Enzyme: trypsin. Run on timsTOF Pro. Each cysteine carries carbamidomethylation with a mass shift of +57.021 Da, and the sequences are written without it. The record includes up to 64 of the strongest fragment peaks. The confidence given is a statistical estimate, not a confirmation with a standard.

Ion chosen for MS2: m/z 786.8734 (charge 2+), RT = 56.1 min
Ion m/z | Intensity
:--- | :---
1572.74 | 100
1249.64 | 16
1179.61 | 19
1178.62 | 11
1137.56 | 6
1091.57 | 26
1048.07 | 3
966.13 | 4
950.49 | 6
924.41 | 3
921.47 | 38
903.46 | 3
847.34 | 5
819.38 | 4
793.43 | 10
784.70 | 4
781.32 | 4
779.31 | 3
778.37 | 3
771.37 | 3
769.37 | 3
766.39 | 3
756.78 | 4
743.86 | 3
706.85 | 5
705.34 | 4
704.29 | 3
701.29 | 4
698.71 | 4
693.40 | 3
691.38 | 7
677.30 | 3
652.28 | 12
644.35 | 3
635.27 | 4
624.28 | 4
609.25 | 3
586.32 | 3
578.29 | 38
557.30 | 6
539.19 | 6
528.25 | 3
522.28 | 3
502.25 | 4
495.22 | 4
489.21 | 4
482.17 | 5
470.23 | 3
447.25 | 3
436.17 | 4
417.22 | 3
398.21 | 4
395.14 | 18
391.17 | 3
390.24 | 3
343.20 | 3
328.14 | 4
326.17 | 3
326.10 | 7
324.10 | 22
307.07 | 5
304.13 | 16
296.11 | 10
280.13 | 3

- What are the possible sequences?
  YCASGLETIGMATAK
Probability correct: 0.99
Also possible: nothing close

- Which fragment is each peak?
  m/z 390.24: y4
m/z 578.29: y6
m/z 691.38: y7
m/z 921.47: y9
m/z 1091.57: y11
m/z 1178.62: y12
m/z 1249.64: y13
m/z 705.34: y14++
m/z 324.10: b2
m/z 395.14: b3
m/z 482.17: b4
m/z 539.19: b5
m/z 652.28: b6
m/z 781.32: b7
m/z 903.46: y9-H2O
m/z 296.11: a2
m/z 624.28: a6
m/z 778.37: precursor-NH3++
m/z 1572.74: precursor

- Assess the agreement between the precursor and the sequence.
  Expected m/z 786.8735; deviation -0.1 ppm.